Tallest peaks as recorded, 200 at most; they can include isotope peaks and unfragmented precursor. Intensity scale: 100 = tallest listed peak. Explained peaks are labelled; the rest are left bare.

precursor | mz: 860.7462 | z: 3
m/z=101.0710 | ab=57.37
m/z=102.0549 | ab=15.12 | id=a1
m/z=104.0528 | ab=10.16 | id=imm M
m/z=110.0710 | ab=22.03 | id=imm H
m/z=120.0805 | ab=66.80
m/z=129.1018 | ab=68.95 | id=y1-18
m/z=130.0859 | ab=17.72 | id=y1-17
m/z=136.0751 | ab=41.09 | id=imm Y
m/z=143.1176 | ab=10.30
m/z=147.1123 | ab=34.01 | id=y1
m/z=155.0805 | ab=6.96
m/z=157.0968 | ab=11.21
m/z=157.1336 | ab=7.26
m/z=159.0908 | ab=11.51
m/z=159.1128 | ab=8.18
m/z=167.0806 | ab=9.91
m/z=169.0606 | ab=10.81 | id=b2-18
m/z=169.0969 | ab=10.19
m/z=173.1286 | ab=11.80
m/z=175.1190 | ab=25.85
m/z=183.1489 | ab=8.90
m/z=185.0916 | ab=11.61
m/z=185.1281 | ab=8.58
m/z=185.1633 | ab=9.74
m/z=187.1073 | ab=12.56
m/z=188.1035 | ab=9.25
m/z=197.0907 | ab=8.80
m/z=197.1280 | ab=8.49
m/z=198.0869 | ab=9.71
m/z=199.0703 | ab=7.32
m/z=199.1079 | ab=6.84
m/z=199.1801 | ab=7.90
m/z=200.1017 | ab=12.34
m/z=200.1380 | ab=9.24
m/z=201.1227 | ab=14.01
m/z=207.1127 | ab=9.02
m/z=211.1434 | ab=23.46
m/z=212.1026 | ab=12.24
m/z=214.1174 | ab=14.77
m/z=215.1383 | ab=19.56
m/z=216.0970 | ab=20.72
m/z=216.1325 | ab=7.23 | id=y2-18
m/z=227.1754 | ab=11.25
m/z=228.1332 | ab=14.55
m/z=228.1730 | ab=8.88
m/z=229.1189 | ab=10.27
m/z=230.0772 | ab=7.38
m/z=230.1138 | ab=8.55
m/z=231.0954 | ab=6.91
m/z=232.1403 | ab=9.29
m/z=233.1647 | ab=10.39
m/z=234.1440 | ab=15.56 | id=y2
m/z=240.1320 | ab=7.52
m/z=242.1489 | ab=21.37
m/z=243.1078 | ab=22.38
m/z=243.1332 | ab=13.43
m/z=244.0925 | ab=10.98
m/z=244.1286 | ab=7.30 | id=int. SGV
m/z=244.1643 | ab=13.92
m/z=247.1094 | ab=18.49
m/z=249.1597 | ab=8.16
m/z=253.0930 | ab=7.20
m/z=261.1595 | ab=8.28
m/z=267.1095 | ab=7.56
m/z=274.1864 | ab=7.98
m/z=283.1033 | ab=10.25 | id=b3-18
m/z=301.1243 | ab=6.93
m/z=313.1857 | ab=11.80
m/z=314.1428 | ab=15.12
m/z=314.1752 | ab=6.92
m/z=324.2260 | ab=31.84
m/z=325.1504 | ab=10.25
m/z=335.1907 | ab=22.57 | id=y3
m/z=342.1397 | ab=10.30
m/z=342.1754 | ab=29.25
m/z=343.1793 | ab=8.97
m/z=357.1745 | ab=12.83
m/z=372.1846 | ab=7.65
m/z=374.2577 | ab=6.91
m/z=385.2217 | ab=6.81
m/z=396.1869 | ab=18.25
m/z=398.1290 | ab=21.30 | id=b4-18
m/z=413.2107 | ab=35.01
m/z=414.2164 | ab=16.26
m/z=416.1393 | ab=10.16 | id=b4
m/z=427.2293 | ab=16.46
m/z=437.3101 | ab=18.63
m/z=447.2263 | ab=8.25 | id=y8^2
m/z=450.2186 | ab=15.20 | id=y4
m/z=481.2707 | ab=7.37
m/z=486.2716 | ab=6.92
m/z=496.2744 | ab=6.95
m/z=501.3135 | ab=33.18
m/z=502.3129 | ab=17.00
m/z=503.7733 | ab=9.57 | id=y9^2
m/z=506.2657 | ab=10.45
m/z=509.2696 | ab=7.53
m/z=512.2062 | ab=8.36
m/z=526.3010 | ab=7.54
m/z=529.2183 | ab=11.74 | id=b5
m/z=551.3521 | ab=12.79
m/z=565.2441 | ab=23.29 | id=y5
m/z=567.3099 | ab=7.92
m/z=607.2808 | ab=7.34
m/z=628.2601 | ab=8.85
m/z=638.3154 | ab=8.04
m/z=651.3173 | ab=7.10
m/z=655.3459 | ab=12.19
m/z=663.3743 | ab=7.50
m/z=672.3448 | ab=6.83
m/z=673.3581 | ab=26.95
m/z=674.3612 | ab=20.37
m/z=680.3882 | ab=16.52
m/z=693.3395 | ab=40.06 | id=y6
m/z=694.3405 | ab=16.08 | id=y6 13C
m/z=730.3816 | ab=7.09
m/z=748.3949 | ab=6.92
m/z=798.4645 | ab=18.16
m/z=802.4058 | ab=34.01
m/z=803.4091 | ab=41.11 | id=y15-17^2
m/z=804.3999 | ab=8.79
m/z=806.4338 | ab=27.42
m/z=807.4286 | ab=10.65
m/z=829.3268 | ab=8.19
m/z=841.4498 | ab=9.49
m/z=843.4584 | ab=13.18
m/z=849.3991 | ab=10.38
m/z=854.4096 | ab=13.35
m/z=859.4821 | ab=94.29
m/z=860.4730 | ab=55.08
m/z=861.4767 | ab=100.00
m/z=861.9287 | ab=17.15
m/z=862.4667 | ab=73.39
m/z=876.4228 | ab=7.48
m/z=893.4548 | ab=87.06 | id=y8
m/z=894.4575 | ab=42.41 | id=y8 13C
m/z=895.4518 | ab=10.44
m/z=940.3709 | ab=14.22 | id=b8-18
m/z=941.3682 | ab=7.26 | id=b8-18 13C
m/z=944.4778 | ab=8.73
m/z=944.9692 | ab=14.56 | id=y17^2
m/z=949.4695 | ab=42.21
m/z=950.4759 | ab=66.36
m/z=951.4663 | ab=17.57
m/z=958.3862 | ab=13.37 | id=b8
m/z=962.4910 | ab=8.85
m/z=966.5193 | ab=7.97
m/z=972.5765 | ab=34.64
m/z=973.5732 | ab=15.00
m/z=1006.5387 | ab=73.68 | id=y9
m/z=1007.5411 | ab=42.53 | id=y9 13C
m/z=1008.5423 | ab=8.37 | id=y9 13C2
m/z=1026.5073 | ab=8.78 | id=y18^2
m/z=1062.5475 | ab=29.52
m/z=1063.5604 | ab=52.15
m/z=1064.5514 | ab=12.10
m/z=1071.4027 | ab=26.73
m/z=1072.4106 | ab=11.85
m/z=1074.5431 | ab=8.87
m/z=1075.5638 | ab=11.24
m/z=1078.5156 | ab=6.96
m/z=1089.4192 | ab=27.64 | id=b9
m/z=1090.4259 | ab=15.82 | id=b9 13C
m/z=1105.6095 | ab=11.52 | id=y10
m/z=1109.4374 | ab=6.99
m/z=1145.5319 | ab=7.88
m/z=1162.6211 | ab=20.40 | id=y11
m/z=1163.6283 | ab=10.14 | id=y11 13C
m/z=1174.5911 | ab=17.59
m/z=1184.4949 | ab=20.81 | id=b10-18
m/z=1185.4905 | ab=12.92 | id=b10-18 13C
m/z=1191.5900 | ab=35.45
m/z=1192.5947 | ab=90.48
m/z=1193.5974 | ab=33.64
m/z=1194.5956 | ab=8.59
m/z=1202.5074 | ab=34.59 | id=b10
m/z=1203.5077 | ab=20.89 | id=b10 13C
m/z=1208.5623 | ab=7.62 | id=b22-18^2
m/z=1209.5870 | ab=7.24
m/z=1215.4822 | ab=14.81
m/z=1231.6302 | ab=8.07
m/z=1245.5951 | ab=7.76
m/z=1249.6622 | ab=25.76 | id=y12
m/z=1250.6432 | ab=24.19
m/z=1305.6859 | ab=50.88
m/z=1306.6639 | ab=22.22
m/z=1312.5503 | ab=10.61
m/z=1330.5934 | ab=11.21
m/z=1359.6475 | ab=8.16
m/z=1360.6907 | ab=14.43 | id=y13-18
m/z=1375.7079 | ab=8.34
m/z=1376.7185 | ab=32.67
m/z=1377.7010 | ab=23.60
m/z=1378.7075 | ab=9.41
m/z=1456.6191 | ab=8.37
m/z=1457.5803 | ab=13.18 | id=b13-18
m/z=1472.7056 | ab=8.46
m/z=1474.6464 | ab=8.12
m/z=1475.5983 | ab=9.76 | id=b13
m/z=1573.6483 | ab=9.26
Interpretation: EGNDLYHEMIESGVISLKDDTSK, very high
PTMs: none; Formula: C109H174N28O42S; Calculated mass: 2579.2061 Da; Explained intensity: 29%; Bonds covered: 17 of 22; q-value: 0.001; Order not fixed by the main ion series: E1-D4, H7-E8, S16-L17

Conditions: Conditions of this sample: organism: Halichondria panicea; material: dissociated sponge cells. The digesting enzyme was trypsin. Spectra from Q Exactive Plus, fragmentation method HCD.